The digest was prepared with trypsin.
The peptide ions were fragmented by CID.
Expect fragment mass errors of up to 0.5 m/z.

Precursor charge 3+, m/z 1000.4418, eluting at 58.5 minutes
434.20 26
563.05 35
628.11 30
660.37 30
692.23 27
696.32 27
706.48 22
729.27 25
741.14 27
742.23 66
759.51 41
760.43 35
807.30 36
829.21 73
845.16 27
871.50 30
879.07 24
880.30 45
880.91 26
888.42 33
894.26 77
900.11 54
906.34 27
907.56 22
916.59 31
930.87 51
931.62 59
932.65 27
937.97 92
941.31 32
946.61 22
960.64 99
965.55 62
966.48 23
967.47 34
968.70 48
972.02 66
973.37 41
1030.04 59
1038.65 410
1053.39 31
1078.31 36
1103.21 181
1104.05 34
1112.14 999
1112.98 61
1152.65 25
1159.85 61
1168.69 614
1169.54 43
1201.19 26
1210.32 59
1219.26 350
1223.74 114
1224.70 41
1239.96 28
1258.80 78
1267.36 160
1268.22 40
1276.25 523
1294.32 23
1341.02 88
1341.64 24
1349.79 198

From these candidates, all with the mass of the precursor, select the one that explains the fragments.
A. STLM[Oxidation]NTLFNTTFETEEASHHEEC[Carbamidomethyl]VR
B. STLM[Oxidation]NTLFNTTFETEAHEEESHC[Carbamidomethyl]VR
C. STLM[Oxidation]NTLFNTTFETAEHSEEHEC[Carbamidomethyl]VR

A. Counting the matched b and y ions gives 16 for A, 14 for B and 14 for C.

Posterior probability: 99%
Explained peaks: 434.20 is y3+; 692.23 is y5+; 1053.39 is y8+; 930.87 is y15++; 1038.65 is y17++; 1112.14 is y18++; 1168.69 is y19++; 1276.25 is y21++; 1349.79 is y22++; 937.97 is y23+++; 1103.21 is y18-H2O++; 1223.74 is b11-NH3+; 1219.26 is y20++ or b21++; 1267.36 is y21-H2O++ or y21-NH3++; 1341.02 is y22-NH3++ or y22-H2O++; 1224.70 is b11-NH3+ isotope